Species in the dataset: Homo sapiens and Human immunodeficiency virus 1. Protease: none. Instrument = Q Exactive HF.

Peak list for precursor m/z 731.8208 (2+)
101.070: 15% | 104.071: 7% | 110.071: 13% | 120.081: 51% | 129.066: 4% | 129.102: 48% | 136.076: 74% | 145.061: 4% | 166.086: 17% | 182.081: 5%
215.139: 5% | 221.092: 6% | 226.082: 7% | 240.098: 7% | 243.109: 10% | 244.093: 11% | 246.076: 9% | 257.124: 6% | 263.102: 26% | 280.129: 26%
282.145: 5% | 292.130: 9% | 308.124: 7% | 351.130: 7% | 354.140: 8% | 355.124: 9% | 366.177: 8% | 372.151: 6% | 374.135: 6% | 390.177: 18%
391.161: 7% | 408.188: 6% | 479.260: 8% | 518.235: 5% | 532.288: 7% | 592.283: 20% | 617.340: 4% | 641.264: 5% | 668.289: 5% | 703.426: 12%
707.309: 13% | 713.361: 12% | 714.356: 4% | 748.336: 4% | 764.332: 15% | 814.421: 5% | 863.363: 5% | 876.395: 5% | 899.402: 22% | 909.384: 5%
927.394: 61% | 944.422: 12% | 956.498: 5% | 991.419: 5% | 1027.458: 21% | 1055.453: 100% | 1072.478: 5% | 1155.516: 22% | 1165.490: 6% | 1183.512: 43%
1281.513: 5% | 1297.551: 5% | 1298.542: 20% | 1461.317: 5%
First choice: SGYQRDGYQQNF, 99%
Mods: none | Calculated monoisotopic mass: 1461.6273 Da | Precursor error: -0.2 ppm | Explained intensity: 67% | Bond coverage: 10 of 11 | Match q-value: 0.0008 | From protein: Caprin-1 (CAPRIN1, Q14444) | Organism: Homo sapiens | Precursor neutral mass: 1461.627 Da
Annotated peaks: 101.070 [imm(Q)]; 120.081 [imm(F)]; 136.076 [imm(Y)]; 145.061 [b2]; 166.086 [y1]; 221.092 [GY internal]; 243.109 [QN internal]; 257.124 [QQ internal]; 263.102 [y2-NH3]; 280.129 [y2]; 292.130 [YQ internal]; 308.124 [b3]; 390.177 [y3-H2O]; 391.161 [y3-NH3]; 408.188 [y3]; 518.235 [y4-H2O]; 592.283 [b5]; 707.309 [b6]; 764.332 [b7]; 899.402 [a8]; 909.384 [b8-H2O]; 927.394 [b8]; 1027.458 [y8]; 1055.453 [b9]; 1155.516 [y9]; 1183.512 [b10]; 1297.551 [b11]